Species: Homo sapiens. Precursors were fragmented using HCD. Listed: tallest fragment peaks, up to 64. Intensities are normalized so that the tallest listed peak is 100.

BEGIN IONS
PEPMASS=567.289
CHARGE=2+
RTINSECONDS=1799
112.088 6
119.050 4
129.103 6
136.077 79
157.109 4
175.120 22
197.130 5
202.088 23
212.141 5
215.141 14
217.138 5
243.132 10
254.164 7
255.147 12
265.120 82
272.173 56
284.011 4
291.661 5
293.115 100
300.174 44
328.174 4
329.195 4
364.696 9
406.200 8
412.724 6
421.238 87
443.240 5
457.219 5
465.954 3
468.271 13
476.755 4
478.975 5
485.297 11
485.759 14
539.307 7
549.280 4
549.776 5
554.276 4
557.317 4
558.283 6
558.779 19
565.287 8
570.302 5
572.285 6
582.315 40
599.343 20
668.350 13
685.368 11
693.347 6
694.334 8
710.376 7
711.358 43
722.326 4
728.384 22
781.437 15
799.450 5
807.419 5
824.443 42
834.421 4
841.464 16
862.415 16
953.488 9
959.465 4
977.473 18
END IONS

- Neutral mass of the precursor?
  1132.563 Da, the result of (m/z minus 1.00728) times 2.

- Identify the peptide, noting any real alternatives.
  YEIENGRPR (prob. 99%)

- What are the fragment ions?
  112.088 = immonium R-NH3, 136.077 = immonium Y, 157.109 = y1-H2O, 175.120 = y1, 254.164 = y2-H2O, 255.147 = y2-NH3, 265.120 = a2, 272.173 = y2, 291.661 = y5-NH3²⁺, 293.115 = b2, 300.174 = y5²⁺, 328.174 = internal NGR, 364.696 = y6²⁺, 406.200 = b3, 412.724 = y7-NH3²⁺, 421.238 = y7²⁺, 457.219 = internal ENGR, 468.271 = y4-NH3, 476.755 = y8-H2O²⁺, 485.297 = y4, 485.759 = y8²⁺, 558.283 = prec-H2O²⁺, 558.779 = prec-NH3²⁺, 582.315 = y5-NH3, 599.343 = y5, 710.376 = y6-H2O, 711.358 = y6-NH3, 728.384 = y6, 824.443 = y7-NH3, 834.421 = a7, 841.464 = y7, 862.415 = b7, 953.488 = y8-NH3, 959.465 = b8